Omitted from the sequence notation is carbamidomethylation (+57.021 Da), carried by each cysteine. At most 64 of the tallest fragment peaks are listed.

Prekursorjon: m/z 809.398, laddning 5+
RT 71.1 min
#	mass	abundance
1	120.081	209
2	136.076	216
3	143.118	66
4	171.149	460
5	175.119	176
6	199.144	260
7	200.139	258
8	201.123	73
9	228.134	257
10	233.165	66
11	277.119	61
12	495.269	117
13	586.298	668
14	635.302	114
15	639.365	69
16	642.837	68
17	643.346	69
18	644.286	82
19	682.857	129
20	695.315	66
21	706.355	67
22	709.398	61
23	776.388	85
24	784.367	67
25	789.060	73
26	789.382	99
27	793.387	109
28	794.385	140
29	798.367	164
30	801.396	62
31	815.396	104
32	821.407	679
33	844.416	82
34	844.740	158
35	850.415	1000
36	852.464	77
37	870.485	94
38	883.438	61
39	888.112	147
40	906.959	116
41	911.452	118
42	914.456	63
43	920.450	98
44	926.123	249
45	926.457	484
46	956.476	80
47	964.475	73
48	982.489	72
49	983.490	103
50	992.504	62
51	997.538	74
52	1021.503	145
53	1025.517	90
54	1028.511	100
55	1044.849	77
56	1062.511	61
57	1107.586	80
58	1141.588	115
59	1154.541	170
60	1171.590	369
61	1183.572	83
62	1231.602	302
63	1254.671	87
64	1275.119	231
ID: VVSEGYYLAN[Deamidated]GINISPDNSHVYVADLFDHNVHVLDR (90%)
Chemical formula: C181H268N48O58 | Monoisotopic mass: 4041.9497 Da | Explained intensity: 63% | Measured neutral mass: 4041.954 Da
What each peak is: 175.119 -> y(1)+; 639.365 -> y(5)+; 852.464 -> y(7)+; 495.269 -> y(8)++; 682.857 -> y(11)++; 906.959 -> y(15)++; 956.476 -> y(16)++; 789.060 -> y(20)+++; 1231.602 -> y(21)++; 821.407 -> y(21)+++; 1275.119 -> y(22)++; 850.415 -> y(22)+++; 888.112 -> y(23)+++; 926.123 -> y(24)+++; 1044.849 -> y(28)+++; 199.144 -> b(2)+; 635.302 -> b(6)+; 798.367 -> b(7)+; 911.452 -> b(8)+; 982.489 -> b(9)+; 1154.541 -> b(11)+; 964.475 -> b(9)-H2O+; 171.149 -> a(2)+; 200.139 -> IN-CO internal; 201.123 -> IS internal; 228.134 -> IN internal; 120.081 -> immonium F; 136.076 -> immonium Y; 926.457 -> y(24)+++ isotope

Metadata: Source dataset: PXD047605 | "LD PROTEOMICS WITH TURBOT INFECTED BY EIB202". The biological source of the sample is Scophthalmus maximus. Experimental condition: material: liver lipid droplets; time: 48 hours post-injection; treatment: PBS injection (control). The digestion used trypsin. For these measurements the instrument was Q Exactive HF and fragmentation was done by HCD.